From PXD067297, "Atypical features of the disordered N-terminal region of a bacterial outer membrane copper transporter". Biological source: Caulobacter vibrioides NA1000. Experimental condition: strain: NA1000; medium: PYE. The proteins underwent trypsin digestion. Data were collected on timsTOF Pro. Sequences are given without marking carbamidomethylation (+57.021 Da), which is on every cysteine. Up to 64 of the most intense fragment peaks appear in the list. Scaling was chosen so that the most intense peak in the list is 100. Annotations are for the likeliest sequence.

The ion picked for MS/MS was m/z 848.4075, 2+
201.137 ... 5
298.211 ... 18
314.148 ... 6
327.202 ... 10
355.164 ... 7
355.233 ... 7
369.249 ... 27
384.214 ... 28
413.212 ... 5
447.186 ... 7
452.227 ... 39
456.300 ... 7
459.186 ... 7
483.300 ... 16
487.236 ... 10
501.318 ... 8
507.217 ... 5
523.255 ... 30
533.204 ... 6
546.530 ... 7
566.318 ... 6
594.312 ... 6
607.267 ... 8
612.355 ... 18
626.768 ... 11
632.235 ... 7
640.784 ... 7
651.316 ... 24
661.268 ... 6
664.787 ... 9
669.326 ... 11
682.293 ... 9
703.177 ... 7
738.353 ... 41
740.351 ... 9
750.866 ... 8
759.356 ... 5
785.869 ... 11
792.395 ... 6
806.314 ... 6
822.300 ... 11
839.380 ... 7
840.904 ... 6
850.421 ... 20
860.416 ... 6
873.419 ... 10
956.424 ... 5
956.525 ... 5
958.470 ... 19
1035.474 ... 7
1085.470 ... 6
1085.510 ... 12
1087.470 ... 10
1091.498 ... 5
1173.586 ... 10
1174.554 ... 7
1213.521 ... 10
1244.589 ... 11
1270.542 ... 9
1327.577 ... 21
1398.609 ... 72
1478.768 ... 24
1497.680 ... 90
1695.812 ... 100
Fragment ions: 298.211 (b3), 314.148 (internal-AGGQ), 327.202 (internal-VVAG), 369.249 (b4), 452.227 (y4), 483.300 (b6), 523.255 (y5), 607.267 (y11^2), 626.768 (y12-18^2), 651.316 (y6), 738.353 (y7), 956.424 (y9), 958.470 (b10), 1085.470 (y10), 1213.521 (y11), 1244.589 (b13), 1270.542 (y12), 1327.577 (y13), 1398.609 (y14), 1497.680 (y15), 1695.812 (precursor)
Peptide call: VVVAGGQESMSQAPHAQ (prob. 99%)
Formula: C70H114N22O25S
Theoretical neutral mass: 1694.8046 Da
Matched intensity: 60%
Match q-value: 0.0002
Protein's organism: Caulobacter vibrioides
Precursor neutral mass: 1694.800 Da
Stretches of unproven order: S9-M10, P14-Q17